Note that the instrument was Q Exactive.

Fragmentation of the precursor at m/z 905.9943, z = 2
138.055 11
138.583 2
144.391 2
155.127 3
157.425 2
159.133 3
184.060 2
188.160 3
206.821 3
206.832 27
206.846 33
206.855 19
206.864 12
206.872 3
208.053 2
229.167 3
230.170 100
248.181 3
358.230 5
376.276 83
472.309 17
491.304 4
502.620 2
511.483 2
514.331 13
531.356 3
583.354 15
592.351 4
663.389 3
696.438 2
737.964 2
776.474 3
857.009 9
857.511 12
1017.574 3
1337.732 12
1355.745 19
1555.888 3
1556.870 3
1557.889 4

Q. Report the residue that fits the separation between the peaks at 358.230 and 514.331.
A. Subtraction gives 156.101, which matches the residue mass of arginine (R) (156.101).

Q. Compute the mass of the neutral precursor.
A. A neutral mass of 1809.974 Da follows from (m/z − 1.00728) × 2.

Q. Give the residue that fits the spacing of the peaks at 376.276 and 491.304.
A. Peak-to-peak difference 115.028; matches aspartate (D), residue mass 115.027.

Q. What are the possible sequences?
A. (tmt)-QRS(ph)LGPSLATDK(tmt)
Chance of being right: 0.95

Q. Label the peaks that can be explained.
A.
  376.276 y(1)
  491.304 y(2)
  592.351 y(3)
  663.389 y(4)
  776.474 y(5)
  1017.574 y(8)
  358.230 b(1)
  514.331 b(2)
  583.354 b(3)-H3PO4
  696.438 b(4)-H3PO4
  1337.732 b(11)-H3PO4
  857.009 parent-H3PO4 2+
  230.170 tag ion
  857.511 parent-H3PO4 2+ isotope

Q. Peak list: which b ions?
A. b1 and b2.

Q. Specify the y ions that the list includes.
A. y1, y2, y3, y4, y5 and y8.

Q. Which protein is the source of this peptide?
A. Thioredoxin-related transmembrane protein 1 (TMX1, Q9H3N1), residues 268 to 279.